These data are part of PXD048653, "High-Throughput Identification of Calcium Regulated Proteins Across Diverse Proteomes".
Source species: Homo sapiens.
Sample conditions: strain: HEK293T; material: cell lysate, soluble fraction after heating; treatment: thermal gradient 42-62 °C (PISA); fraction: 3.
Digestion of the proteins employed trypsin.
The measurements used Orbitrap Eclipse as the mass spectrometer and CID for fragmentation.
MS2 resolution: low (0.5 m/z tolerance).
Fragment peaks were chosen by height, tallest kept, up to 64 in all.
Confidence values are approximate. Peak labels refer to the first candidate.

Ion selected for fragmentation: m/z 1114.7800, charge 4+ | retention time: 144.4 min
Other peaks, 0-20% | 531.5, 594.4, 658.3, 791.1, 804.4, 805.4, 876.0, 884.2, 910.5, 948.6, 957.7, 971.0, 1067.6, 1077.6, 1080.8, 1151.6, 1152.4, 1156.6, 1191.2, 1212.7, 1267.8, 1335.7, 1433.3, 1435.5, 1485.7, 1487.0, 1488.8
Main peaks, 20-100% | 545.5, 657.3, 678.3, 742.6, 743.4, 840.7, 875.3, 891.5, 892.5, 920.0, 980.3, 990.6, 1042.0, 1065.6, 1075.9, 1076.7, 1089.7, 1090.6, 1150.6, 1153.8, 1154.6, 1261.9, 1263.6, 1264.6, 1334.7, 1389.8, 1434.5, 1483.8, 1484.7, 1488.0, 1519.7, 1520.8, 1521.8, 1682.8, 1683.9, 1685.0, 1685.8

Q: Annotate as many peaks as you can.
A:
y5	657.3
y6	804.4
y7	891.5
y8	990.6
y9	1150.6
y10	1263.6
y11	1334.7
y13	1519.7
y14	1682.8
y15++	910.5
y18++	1075.9
b7++	545.5
b11	1483.8
b11++	742.6
b12++	791.1
b13++	840.7
b14++	884.2
b15++	957.7
b18++	1153.8
b26+++	1065.6
b28+++	1156.6
b7 or b17++	1089.7
y5 13C	658.3
y7 13C	892.5
y9 13C	1151.6
y10 13C	1264.6
y11 13C	1335.7
b11 13C	1484.7
y13 13C	1520.8

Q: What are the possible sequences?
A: (tmtpro)-ERPGSEEPPAEPVSFYTQPFSHYGQALC(cam)VSFPQPC(cam)R
Chance of being right: 0.99

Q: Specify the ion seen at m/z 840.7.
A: m/z 840.7 is identified as b13++, representing the first 13 residues (ERPGSEEPPAEPV), charge 2+.